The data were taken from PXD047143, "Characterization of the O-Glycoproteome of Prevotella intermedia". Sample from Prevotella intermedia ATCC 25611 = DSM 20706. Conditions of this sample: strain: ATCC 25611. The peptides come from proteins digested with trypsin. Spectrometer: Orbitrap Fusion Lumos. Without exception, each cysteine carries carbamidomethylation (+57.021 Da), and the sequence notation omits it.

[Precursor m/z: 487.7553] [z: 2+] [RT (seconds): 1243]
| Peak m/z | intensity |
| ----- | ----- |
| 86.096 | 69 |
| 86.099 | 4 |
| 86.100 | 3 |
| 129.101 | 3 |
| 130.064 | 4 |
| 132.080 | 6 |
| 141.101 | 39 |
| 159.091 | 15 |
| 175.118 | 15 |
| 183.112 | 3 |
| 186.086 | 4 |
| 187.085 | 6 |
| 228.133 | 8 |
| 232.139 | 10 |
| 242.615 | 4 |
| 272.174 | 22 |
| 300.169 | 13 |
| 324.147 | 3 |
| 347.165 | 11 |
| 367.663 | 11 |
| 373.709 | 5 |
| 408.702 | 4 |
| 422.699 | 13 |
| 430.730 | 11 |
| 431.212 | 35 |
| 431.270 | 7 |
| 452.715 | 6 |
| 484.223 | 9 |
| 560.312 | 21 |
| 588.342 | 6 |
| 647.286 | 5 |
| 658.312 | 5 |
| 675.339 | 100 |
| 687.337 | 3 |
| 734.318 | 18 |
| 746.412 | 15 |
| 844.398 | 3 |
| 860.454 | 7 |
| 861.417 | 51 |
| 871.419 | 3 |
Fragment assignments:
175.118	y1
431.270	y3
560.312	y4
675.339	y5
861.417	y6
431.212	y6++
300.169	b2
658.312	y5-NH3
844.398	y6-NH3
422.699	y6-NH3++
272.174	a2
86.096	L/I immonium
159.091	W immonium
Peptide call: IWDEQKR - 0.99
Modifications: none
Precursor mass error: -2.1 ppm
Cleavages seen: 5 of 6
From protein: CRISPR-associated endonuclease Cas9 (cas9, A0A2D3L7J5)
Location: 198-204
Taxon: Prevotella intermedia